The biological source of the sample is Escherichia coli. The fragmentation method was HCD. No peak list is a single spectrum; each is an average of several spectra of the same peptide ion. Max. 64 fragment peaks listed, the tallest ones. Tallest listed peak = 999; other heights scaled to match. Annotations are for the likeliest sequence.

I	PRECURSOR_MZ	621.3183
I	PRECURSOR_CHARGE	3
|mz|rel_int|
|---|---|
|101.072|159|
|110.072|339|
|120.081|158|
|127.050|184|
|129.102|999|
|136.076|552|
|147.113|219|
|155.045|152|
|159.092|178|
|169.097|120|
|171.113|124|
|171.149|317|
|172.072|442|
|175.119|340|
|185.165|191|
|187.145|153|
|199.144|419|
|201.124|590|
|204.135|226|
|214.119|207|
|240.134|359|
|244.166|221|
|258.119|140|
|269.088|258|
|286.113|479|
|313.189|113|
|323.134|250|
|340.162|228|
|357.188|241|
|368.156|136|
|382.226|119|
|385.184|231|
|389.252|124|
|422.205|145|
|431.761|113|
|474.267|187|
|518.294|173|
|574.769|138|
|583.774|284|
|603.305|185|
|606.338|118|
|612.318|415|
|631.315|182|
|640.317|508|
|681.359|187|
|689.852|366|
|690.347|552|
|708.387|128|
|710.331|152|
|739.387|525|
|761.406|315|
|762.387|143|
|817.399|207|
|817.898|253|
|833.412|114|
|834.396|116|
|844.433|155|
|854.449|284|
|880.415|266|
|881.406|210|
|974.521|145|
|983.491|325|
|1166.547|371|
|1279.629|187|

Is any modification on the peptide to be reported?
Yes. On the peptide: oxidation to kynurenine on W11.

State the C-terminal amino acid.
K, lysine.

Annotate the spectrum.
147.113	y1
204.135	y2
389.252	y4
518.294	y5
690.347	y7
880.415	y8
1166.547	y11
583.774	y11++
1279.629	y12
640.317	y12++
689.852	y13++
739.387	y14++
172.072	b2
286.113	b3
385.184	b4
129.102	y1-H2O
574.769	y11-H2O++
631.315	y12-H2O++
155.045	b2-NH3
269.088	b3-NH3
368.156	b4-NH3
258.119	a3
357.188	a4
171.113	int. LG
171.149	int. VV-CO
199.144	int. VV
214.119	int. NV
313.189	int. NVV
101.072	Imm-Q
159.092	Imm-W
881.406	y8 13C

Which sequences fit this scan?
GNNVVVLGTQW(+3.99)GDEGKGK
Match confidence: very high, 99%
Could also be: none

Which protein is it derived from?
Adenylosuccinate synthetase (purA, P0A7D4), residues 2 to 19.